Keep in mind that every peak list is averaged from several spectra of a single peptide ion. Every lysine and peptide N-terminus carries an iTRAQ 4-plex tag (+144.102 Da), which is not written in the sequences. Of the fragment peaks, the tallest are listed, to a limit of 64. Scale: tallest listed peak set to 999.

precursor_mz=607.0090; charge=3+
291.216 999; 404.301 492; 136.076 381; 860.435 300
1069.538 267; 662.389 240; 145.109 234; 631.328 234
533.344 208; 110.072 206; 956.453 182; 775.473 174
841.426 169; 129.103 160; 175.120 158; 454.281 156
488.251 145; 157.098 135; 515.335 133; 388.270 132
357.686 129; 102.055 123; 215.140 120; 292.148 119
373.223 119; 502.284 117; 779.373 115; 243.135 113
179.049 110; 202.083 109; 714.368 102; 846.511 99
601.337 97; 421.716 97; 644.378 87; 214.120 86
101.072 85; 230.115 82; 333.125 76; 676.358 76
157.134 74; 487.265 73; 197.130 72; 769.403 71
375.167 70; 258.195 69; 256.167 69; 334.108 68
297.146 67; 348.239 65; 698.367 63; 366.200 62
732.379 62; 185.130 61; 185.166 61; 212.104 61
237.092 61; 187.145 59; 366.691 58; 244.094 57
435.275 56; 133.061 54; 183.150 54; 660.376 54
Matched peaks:
  291.216 y1 +K
  404.301 y2 +I
  533.344 y3 +E
  662.389 y4 +E
  775.473 y5 +I
  846.511 y6 +A
  292.148 b1 +M[+15.9949]
  502.284 b3 +PL
  631.328 b4 +E
  732.379 b5 +T
  860.435 b6 +Q
  515.335 y3-H2O
  644.378 y4-H2O
  714.368 b5-H2O
  601.337 p-NH3+++
  157.134 int. LA-CO
  185.130 int. LA
  212.104 int. TQ-H2O
  215.140 int. LE-CO
  230.115 int. TQ
  243.135 int. LE
  101.072 imm(Q)
  102.055 imm(E)
  145.109 intact tag
Peptide candidates:
1) M[+15.9949]PLETQLAIEEIK (confident)
Modifications: oxidation on M1
Calculated mass: 1818.0052 Da
Explained intensity: 51%
Species: Plasmodium falciparum
Residues whose order the peaks leave open: P2-L3

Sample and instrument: Organism: Plasmodium falciparum. Note that fragmentation was by HCD.